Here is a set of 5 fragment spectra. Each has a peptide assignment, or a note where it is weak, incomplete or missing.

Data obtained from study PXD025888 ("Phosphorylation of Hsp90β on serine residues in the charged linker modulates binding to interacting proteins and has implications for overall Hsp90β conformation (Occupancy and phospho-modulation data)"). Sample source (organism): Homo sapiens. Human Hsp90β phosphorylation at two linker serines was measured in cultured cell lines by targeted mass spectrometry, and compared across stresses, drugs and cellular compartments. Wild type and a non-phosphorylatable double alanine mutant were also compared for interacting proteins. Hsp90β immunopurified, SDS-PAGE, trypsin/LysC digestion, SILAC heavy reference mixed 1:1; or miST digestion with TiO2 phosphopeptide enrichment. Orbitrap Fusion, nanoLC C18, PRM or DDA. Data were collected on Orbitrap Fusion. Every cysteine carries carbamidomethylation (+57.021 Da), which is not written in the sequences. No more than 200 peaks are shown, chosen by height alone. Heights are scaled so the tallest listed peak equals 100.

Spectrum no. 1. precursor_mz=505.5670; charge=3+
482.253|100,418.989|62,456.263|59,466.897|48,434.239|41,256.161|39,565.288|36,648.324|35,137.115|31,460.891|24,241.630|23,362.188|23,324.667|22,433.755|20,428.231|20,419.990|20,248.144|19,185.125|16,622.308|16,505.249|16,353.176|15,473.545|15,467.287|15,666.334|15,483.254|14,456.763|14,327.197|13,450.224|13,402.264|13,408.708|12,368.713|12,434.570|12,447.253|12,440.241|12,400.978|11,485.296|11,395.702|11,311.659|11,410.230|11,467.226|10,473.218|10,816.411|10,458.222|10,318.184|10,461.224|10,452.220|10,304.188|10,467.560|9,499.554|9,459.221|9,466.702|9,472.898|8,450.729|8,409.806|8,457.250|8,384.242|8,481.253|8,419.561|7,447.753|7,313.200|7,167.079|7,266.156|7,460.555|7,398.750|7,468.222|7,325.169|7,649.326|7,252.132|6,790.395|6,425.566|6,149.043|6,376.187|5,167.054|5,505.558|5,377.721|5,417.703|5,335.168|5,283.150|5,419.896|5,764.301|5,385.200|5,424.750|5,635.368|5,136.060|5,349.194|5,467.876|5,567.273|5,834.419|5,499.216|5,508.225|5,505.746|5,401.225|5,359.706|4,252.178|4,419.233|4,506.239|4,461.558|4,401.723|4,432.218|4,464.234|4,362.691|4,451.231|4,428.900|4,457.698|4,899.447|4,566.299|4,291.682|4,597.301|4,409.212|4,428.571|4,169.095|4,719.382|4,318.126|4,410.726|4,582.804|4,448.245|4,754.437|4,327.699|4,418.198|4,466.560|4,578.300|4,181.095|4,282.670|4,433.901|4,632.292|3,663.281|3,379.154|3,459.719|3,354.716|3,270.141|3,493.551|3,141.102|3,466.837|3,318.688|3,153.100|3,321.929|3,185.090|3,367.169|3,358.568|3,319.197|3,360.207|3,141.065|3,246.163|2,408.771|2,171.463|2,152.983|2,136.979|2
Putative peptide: K(+8)EK(+8)T(ph)PATT(ph)PEAR(+10)
Estimated confidence: secure
Lower-ranked matches: none in contention
Organism: Homo sapiens
Annotated peaks: y1 = 185.125, y4^2 = 241.630, b2-H2O = 248.144, PAT-H2O internal = 252.132, y2 = 256.161, b2 = 266.156, PAT internal = 270.141, y5-H3PO4^2 = 283.150, b5-H3PO4^2 = 291.682, b6-H3PO4^2 = 327.197, b6-H3PO4^2 13C = 327.699, b6^2 = 376.187, b7-H3PO4^2 = 377.721, y3 = 385.200, b3 = 402.264, b7-H2O^2 = 417.703, b7-NH3^2 = 418.198, y8-H2O^2 = 457.698, y8^2 = 466.702, b8-H3PO4^2 = 468.222, precursor-H3PO4^3 = 472.898, y4 = 482.253, y4 13C = 483.254, b4-H3PO4 = 485.296, precursor-H2O^3 = 499.554, precursor^3 = 505.558, y5-H3PO4 = 565.288, y5-H3PO4 13C = 566.299, y6-H3PO4 = 666.334, b7-H3PO4 = 754.437, y6 = 764.301

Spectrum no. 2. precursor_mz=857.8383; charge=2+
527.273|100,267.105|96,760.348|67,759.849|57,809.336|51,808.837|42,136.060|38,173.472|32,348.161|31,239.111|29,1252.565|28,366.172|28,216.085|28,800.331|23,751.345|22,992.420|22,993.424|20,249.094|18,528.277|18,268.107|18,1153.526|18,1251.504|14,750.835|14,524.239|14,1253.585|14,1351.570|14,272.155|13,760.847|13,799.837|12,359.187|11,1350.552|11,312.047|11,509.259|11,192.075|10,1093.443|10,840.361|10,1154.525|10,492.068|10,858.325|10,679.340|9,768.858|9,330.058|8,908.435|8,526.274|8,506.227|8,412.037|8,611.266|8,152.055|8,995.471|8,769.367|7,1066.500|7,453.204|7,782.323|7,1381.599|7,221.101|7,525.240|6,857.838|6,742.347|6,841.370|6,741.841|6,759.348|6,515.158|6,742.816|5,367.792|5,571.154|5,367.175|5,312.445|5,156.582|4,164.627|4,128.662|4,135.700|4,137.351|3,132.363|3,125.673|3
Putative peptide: HEVSASTQS(ph)T(ph)PASSR(+10)
Estimated confidence: favoured
Lower-ranked matches: HEVSAST(ph)QST(ph)PASSR(+10) - outside chance
Same sequence; the site is what is uncertain.
Organism: Homo sapiens
Annotated peaks (best match): a2 = 239.111, b2-H2O = 249.094, b2 = 267.105, b2 13C = 268.107, y2 = 272.155, b3-H2O = 348.161, y3 = 359.187, b3 = 366.172, b3 13C = 367.175, b4 = 453.204, b5-H2O = 506.227, y5-H2O = 509.259, b5 = 524.239, b5 13C = 525.240, y5 = 527.273, y5 13C = 528.277, b6 = 611.266, precursor-H3PO4^2 = 808.837, precursor-H3PO4^2 13C = 809.336, precursor^2 = 857.838, y10-H3PO4 = 1093.443, y12-H3PO4 = 1251.504

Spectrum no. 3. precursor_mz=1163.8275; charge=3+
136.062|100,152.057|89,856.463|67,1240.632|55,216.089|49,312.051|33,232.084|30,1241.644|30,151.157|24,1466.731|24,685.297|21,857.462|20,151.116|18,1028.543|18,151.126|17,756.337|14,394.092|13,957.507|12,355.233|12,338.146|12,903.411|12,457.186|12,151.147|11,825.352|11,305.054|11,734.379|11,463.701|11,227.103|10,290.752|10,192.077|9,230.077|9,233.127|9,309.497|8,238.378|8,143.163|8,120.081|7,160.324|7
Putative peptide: no peptide assigned

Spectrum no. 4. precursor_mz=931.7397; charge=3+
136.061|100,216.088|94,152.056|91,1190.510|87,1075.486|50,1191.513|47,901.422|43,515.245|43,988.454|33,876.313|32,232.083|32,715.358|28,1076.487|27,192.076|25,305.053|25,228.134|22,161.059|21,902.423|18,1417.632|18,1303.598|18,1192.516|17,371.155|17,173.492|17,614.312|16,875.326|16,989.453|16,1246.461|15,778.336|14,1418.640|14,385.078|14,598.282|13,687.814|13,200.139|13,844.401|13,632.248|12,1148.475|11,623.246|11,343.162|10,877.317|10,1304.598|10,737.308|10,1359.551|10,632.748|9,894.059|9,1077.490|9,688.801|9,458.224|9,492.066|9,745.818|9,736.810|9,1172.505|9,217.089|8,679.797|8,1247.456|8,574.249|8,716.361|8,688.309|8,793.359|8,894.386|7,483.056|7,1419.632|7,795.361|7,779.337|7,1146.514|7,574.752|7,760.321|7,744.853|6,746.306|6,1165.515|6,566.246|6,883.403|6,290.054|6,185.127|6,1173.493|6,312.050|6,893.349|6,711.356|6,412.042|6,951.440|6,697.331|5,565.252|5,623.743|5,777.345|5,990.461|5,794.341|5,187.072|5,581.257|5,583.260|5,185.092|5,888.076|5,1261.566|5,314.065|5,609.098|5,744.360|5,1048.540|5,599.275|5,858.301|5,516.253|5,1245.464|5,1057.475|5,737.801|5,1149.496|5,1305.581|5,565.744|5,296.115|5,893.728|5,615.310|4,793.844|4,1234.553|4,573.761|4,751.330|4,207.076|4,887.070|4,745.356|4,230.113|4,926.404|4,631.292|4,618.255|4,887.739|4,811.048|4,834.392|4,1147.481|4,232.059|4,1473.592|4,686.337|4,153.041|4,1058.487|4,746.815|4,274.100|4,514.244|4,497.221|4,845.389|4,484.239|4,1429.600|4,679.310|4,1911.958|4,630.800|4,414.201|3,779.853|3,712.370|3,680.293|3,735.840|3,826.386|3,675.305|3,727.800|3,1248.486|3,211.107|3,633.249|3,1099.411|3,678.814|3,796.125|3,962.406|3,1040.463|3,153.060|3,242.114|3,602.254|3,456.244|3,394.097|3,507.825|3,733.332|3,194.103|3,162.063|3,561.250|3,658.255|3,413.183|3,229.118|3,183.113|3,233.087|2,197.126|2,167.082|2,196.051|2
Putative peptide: QTS(ph)NR(+10)SEPSGEINIDSSGETVGSGER(+10)
Estimated confidence: favoured
Lower-ranked matches: QTSNR(+10)S(ph)EPSGEINIDSSGETVGSGER(+10) - outside chance; QT(ph)SNR(+10)SEPSGEINIDSSGETVGSGER(+10) - outside chance
Same sequence; the site is what is uncertain.
Organism: Homo sapiens
Annotated peaks (best match): PS-H2O internal = 167.082, PS internal = 185.092, y1 = 185.127, GE internal = 187.072, IN-CO internal = 200.139, IN internal = 228.134, ID internal = 229.118, b2 = 230.113, PSG internal = 242.114, SGE internal = 274.100, NID internal = 343.162, EPSG internal = 371.155, b4-H3PO4 = 413.183, GEIN internal = 414.201, INID internal = 456.244, y4 = 458.224, PSGEI internal = 484.239, y5 = 515.245, y5 13C = 516.253, b11-H3PO4^2 = 583.260, PSGEIN internal = 598.282, PSGEIN internal 13C = 599.275, y6 = 614.312, y6 13C = 615.310, b11-H2O^2 = 623.246, b11-H2O^2 13C = 623.743, b11^2 = 632.248, b11^2 13C = 632.748, b11^2 13C2 = 633.249, y7 = 715.358, y7 13C = 716.361, b13-H2O^2 = 736.810, b13-H2O^2 13C = 737.308, b13-H2O^2 13C2 = 737.801, b13^2 = 745.818, b14-NH3^2 = 793.844, b14-NH3^2 13C = 794.341, b7-H3PO4 = 795.361, y8-H2O = 826.386, y8 = 844.401, b7-H2O = 875.326, b7-NH3 = 876.313, b7-NH3 13C = 877.317, y9-H2O = 883.403, y9 = 901.422, y9 13C = 902.423, y10 = 988.454, y10 13C = 989.453, y10 13C2 = 990.461, y11-H2O = 1057.475, y11-H2O 13C = 1058.487, y11 = 1075.486, y11 13C = 1076.487, y11 13C2 = 1077.490, b11-H3PO4 = 1165.515, y12-H2O = 1172.505, y12-NH3 = 1173.493, y12 = 1190.510, y12 13C = 1191.513, y12 13C2 = 1192.516, b11-H2O = 1245.464, b11-NH3 = 1246.461, b11-NH3 13C = 1247.456, y13 = 1303.598, y13 13C = 1304.598, y13 13C2 = 1305.581, b12-NH3 = 1359.551, y14 = 1417.632, y14 13C = 1418.640, y14 13C2 = 1419.632, b13-NH3 = 1473.592

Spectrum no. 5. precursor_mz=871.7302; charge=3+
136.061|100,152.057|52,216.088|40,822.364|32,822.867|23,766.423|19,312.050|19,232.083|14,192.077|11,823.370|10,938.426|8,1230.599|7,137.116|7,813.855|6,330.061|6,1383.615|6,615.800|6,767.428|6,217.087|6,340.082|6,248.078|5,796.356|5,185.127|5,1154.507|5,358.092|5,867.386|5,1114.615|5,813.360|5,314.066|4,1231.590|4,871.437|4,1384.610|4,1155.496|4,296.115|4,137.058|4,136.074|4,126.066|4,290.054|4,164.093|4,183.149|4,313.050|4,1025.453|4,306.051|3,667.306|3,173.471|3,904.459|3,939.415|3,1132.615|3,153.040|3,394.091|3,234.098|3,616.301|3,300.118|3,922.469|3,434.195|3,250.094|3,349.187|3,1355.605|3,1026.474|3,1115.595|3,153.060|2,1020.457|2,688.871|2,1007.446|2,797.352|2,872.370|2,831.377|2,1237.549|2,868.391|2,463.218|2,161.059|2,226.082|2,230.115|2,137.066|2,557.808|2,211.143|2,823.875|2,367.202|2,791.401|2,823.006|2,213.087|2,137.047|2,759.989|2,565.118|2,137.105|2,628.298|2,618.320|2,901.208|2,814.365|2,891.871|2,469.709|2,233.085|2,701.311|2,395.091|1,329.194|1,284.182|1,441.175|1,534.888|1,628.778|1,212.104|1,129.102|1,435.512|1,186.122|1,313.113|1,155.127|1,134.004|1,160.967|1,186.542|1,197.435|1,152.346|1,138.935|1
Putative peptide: R(+10)DGEAQEAASETQPLSS(ph)PPTAASSK(+8)
Estimated confidence: favoured
Lower-ranked matches: R(+10)DGEAQEAASETQPLS(ph)SPPTAASSK(+8) - outside chance
Same sequence; the site is what is uncertain.
Organism: Homo sapiens
Annotated peaks (best match): y1-H2O = 137.116, y1 = 155.127, y3 = 329.194, b8^2 = 434.195, b9^2 = 469.709, y12^2 = 615.800, y12^2 13C = 616.301, b6 = 667.306, y8 = 766.423, y8 13C = 767.428, b7 = 796.356, b7 13C = 797.352, b8 = 867.386, b8 13C = 868.391, y10-H3PO4 = 922.469, b9 = 938.426, b9 13C = 939.415, b10-H2O = 1007.446, y10 = 1020.457, b10 = 1025.453, y12-H3PO4 = 1132.615, b11 = 1154.507, b11 13C = 1155.496, y12 = 1230.599, y12 13C = 1231.590, b12-H2O = 1237.549, a13 = 1355.605, b13 = 1383.615, b13 13C = 1384.610